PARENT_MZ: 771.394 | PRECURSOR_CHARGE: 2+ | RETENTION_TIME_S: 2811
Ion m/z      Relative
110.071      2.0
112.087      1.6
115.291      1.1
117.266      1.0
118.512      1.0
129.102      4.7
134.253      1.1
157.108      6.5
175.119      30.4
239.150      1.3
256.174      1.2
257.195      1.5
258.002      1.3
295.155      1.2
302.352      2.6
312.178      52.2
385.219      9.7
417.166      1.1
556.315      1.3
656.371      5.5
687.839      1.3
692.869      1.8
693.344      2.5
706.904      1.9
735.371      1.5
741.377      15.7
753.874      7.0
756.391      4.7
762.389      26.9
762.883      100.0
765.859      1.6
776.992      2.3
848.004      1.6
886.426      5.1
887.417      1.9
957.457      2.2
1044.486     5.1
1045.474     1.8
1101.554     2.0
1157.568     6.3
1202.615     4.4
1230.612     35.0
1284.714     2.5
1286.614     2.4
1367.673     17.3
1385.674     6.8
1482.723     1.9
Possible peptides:
#1 RVEISAPSNFEHR 0.99
Mods: none; Calculated mass: 1540.7746 Da; Bonds covered: 9 of 12; Order not shown by the fragments: P7-F10
Assignments: 175.119: y1+ | 312.178: y2+ | 886.426: y7+ | 957.457: y8+ | 1044.486: y9+ | 1157.568: y10+ | 1286.614: y11+ | 1385.674: y12+ | 693.344: y12++ | 256.174: b2+ | 385.219: b3+ | 656.371: b6+ | 1101.554: b10+ | 1230.612: b11+ | 1367.673: b12+ | 157.108: y1-H2O+ | 295.155: y2-NH3+ | 239.150: b2-NH3+ | 1202.615: a11+ | 762.389: prec-H2O++ | 762.883: prec-NH3++ | 110.071: Imm-H | 112.087: Imm-R-NH3

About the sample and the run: Organism: Homo sapiens. The sample: material: cultured breast cancer cells. The protease here was trypsin. Fragmentation type: HCD.